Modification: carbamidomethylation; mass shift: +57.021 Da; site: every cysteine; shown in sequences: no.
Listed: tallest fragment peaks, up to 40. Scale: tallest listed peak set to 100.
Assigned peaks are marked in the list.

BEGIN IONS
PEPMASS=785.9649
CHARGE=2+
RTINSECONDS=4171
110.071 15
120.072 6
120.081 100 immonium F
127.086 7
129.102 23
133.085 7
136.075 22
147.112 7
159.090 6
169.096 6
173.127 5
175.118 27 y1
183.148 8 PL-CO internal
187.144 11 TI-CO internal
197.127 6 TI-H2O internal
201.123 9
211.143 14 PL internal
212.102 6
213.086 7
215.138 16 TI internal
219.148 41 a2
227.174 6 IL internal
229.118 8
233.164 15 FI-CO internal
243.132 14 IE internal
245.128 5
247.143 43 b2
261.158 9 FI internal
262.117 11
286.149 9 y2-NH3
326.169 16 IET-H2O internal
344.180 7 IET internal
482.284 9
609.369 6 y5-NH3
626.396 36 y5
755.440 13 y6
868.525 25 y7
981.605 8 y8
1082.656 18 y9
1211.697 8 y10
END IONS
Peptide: VFIETILEPLIQR
Certainty: very high
PTMs: none | Precursor mass error: +1.4 ppm | Explained intensity: 74% | Bonds covered: 8 of 12 | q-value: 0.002 | Order not shown by the fragments: V1-F2, P9-Q12

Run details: The peptides result from digestion with trypsin. Acquired with HCD fragmentation.